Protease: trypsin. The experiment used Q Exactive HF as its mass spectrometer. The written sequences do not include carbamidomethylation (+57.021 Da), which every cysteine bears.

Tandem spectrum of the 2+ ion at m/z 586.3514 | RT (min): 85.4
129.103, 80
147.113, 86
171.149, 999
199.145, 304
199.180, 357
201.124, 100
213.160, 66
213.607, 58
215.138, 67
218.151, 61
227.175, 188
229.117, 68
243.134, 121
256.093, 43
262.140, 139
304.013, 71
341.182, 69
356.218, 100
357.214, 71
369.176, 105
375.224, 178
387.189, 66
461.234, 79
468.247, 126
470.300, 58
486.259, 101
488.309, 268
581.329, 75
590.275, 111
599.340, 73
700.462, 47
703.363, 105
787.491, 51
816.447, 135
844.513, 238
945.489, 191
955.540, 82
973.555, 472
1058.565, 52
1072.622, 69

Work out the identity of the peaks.
171.15: a2, 973.56: y9, 199.18: internal LL-CO, 199.15: b2, 488.31: y4, 844.51: y8, 227.18: internal LL, 375.22: y3, 262.14: y2, 201.12: internal SI, 147.11: y1, 955.54: y9-H2O, 129.10: y1-H2O, 357.21: y3-H2O, 1072.62: y10, 229.12: internal VE, 387.19: internal EGSI, 213.16: internal IV, 470.30: y4-H2O, 787.49: y7, 700.46: y6

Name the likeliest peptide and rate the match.
1. VVEGSIVLLDK | 99%

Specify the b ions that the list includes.
b2.